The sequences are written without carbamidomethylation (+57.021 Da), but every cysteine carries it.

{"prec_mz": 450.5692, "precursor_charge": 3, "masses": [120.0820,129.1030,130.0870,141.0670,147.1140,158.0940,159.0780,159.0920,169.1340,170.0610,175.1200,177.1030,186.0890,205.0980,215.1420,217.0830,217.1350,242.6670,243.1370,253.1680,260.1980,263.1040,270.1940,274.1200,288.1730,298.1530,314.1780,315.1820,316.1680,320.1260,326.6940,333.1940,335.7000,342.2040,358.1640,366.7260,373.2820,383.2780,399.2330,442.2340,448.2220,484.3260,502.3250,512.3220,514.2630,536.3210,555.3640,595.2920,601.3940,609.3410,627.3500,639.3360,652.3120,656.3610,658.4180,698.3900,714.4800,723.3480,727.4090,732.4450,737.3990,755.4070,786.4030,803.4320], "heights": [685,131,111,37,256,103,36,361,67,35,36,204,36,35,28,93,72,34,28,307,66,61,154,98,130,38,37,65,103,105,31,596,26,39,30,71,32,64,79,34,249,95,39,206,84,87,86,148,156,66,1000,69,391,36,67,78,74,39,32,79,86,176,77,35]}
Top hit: IRLEDAGFDWK
Estimated confidence: 99%
Modified residues: none | Explained intensity: 76% | Bonds covered: 9 of 10 | Observed mass: 1348.686 Da | Residues the ladder does not order: I1-R2
Fragment ions:
147.1140 → y1
333.1940 → y2
448.2220 → y3
595.2920 → y4
298.1530 → y4^2+
652.3120 → y5
723.3480 → y6
270.1940 → b2
383.2780 → b3
512.3220 → b4
627.3500 → b5
314.1780 → b5^2+
698.3900 → b6
755.4070 → b7
129.1030 → y1-H2O
130.0870 → y1-NH3
315.1820 → y2-H2O
316.1680 → y2-NH3
253.1680 → b2-NH3
609.3410 → b5-H2O
737.3990 → b7-H2O
484.3260 → a4
727.4090 → a7
177.1030 → internal-GF-CO
205.0980 → internal-GF
215.1420 → internal-LE-CO
243.1370 → internal-LE
263.1040 → internal-FD
320.1260 → internal-GFD
358.1640 → internal-LED
514.2630 → internal-RLED
120.0820 → Imm-F
159.0920 → Imm-W

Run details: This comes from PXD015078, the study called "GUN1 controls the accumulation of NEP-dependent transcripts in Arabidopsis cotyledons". Taxon: Arabidopsis thaliana. The sample: strain: Col-0; genotype: wild type; material: seedlings (cotyledons); treatment: lincomycin; time: 6 days after sowing; extract: soluble protein fraction. Peptides were generated by digestion with trypsin. MS used: Q Exactive.